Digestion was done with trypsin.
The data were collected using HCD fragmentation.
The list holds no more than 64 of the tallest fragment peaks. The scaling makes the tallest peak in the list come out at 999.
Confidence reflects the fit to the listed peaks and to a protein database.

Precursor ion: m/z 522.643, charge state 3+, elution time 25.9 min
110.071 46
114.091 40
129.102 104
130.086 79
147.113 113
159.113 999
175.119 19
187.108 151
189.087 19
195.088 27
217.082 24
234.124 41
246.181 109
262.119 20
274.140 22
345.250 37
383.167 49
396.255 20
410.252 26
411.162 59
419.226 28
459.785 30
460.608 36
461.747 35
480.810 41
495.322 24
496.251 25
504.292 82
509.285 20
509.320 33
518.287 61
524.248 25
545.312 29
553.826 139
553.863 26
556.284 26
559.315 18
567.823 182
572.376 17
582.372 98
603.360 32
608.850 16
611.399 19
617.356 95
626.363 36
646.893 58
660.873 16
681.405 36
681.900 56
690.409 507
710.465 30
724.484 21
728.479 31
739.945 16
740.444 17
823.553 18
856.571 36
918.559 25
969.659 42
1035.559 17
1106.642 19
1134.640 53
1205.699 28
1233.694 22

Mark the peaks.
mz,ion
147.113,y1
246.181,y2
345.250,y3
572.376,y5
728.479,y6
856.571,y7
969.659,y8
553.863,y9 2+
582.372,y10 2+
646.893,y11 2+
690.409,y12 2+
460.608,y12 3+
739.945,y13 2+
187.108,b2
274.140,b3
660.873,b12 2+
129.102,y1-H2O
130.086,y1-NH3
681.405,y12-H2O 2+
681.900,y12-NH3 2+
159.113,a2
189.087,int(SE-CO)
195.088,int(GH)
217.082,int(SE)
411.162,int(SEGH)
110.071,imm. H
740.444,y13 2+ 13C

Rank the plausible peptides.
SVSEGHLKRNIVVK (99%)